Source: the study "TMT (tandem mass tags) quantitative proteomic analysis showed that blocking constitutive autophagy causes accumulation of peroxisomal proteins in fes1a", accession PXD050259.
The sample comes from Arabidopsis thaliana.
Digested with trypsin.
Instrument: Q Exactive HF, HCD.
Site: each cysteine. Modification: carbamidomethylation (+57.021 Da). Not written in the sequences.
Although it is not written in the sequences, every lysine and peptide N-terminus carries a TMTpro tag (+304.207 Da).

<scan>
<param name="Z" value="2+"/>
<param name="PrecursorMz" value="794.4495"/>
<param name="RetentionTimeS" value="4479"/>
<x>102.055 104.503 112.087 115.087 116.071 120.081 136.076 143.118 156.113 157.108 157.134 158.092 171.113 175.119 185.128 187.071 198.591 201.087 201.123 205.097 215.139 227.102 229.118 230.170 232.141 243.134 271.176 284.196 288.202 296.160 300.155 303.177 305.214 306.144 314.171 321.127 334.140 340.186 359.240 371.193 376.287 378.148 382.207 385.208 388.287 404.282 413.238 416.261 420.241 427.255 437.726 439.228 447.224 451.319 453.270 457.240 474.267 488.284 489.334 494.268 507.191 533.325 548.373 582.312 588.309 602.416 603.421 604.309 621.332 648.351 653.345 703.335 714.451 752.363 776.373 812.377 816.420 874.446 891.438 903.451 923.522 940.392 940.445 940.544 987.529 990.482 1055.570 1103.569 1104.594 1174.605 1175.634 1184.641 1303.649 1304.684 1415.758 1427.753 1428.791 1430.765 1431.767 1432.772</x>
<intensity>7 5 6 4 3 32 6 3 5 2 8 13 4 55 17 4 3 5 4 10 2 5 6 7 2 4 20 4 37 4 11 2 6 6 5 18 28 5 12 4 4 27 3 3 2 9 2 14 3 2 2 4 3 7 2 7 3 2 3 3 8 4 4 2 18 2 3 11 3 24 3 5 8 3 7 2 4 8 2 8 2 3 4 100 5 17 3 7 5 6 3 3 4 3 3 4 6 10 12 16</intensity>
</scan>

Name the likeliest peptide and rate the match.
#1 VEDPELLEAIR	very strong

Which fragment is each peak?
- y1, 175.119
- y2, 288.202
- y3, 359.240
- y4, 488.284
- y6, 714.451
- y8, 940.544
- y9, 1055.570
- b1, 404.282
- b2, 533.325
- b3, 648.351
- b5, 874.446
- b6, 987.529
- y1-H2O, 157.108
- y1-NH3, 158.092
- y2-NH3, 271.176
- y8-NH3, 923.522
- a1, 376.287
- internal-LEA-H2O, 296.160
- internal-LEA, 314.171
- internal-PEL, 340.186
- internal-LLEA, 427.255
- internal-PELL, 453.270
- internal-PELLE, 582.312
- internal-PELLEA, 653.345
- Imm-E, 102.055
- Imm-R-NH3, 112.087
- cleaved tag, 305.214

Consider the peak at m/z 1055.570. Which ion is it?
The m/z 1055.570 peak is y9, meaning the last 9 residues (DPELLEAIR), charge 1+.

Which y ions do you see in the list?
y1, y2, y3, y4, y6, y8 and y9.